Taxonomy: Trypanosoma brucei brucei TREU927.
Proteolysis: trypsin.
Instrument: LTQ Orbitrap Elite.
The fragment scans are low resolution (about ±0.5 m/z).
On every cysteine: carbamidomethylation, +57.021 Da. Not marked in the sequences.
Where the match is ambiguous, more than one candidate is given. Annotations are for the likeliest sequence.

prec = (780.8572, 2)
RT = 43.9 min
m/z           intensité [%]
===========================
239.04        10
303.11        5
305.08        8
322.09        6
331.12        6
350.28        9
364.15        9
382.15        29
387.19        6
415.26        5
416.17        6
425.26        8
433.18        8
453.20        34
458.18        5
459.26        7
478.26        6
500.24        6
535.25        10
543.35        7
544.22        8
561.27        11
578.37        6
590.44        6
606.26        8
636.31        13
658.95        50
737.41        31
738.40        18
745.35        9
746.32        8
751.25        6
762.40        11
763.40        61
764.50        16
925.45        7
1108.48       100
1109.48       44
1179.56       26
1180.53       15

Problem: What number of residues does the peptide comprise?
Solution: Residue count: 12.

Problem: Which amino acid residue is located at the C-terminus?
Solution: R, that is, arginine.

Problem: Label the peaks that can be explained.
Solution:
303.11	y2
364.15	b3-H2O
382.15	b3
425.26	a4
453.20	b4
590.44	y9++
636.31	y4
658.95	y10++
751.25	y5
925.45	b8
1108.48	y8
1109.48	y8 13C
1179.56	y9
1180.53	y9 13C

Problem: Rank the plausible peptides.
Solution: MLHAPMEDFWQR
Probability: 99%